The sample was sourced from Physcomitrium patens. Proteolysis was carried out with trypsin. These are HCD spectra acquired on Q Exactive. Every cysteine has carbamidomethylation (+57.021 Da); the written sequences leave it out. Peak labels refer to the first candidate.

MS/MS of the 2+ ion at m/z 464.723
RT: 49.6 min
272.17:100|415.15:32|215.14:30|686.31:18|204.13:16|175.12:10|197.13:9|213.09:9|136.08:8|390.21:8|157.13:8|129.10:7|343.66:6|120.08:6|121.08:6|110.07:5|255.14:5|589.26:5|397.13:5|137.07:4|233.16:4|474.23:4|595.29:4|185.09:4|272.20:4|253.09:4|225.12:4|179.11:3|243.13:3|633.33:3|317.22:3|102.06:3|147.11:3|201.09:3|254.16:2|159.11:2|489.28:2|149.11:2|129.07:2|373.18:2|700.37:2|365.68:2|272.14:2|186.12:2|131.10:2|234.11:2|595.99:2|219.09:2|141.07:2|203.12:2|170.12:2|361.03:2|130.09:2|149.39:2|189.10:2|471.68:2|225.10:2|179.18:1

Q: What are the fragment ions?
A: 175.12 [y1 +R]; 272.17 [y2 +P]; 474.23 [y4 +SD]; 589.26 [y5 +D]; 686.31 [y6 +P]; 343.66 [y6(2+)]; 243.13 [b2 +EL]; 254.16 [y2-H2O]; 255.14 [y2-NH3]; 225.12 [b2-H2O]; 102.06 [a1]; 215.14 [a2]; 185.09 [PD-CO internal]; 213.09 [PD internal]; 415.15 [PDSD internal]

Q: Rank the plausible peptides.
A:
#1 ELPDSDPR, 99%